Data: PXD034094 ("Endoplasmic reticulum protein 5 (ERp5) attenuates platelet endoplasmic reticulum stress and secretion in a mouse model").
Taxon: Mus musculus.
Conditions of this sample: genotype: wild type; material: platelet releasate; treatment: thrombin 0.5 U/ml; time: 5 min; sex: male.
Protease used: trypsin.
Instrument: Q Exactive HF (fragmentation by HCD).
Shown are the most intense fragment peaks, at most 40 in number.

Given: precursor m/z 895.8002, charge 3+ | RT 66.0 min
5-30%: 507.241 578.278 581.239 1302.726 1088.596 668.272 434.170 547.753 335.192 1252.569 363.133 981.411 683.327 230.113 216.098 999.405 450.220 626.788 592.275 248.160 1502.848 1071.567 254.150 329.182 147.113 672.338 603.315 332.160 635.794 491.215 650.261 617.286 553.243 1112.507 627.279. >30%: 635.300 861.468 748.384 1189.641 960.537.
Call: TNM[Oxidation]AFSPFSIASLLTQVLLGAGDSTK [secure, 99%]
PTMs: oxidation on M3 | Bonds covered: 20 of 25 | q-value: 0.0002 | Protein match: Plasma protease C1 inhibitor (Serping1, P97290) | Position in protein: 170-195 | Protein's organism: Mus musculus | Observed mass: 2684.379 Da | Order not fixed by the main ion series: T1-N2, P7-I10, S12-L13
Fragment annotation:
y1 147.11
b2 216.10
internal TQ 230.11
y2 248.16
internal TQV 329.18
internal FSP 332.16
y3 335.19
b3 363.13
b4 434.17
y4 450.22
y5 507.24
a5 553.24
y6 578.28
b5 581.24
internal PFSIAS 603.32
y7-H2O 617.29
y7 635.30
b6-H2O 650.26
b6 668.27
y8 748.38
y9 861.47
y10 960.54
b9-H2O 981.41
y11-NH3 1071.57
y11 1088.60
b10 1112.51
y12 1189.64
b12-H2O 1252.57
y13 1302.73
y15 1502.85